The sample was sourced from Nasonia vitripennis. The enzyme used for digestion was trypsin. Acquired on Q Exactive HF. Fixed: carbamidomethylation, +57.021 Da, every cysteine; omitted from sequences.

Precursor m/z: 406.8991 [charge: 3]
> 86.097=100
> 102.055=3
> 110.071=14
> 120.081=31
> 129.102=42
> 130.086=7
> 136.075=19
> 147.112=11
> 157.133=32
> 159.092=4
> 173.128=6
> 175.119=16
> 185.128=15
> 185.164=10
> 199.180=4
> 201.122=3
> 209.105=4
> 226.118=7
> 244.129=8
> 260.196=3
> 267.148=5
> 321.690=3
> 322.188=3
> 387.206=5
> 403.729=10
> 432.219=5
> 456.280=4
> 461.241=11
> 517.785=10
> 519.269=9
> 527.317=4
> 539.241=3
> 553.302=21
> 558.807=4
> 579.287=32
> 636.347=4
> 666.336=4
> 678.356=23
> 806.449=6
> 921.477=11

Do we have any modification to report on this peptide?
No modification to report.

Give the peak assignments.
y1: 175.119
y3: 432.219
y4: 579.287
y5: 678.356
y6: 806.449
y6++: 403.729
y7: 921.477
y7++: 461.241
y8++: 517.785
y9++: 553.302
b2: 185.128
a2: 157.133
int DK: 244.129
int LDKV: 456.280
imm(L/I): 86.097
imm(E): 102.055
imm(F): 120.081

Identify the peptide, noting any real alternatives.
{"IALDKVFQER": 0.99}

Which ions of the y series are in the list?
y1, y3, y4, y5, y6, y7, y8 and y9.

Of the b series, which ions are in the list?
b2.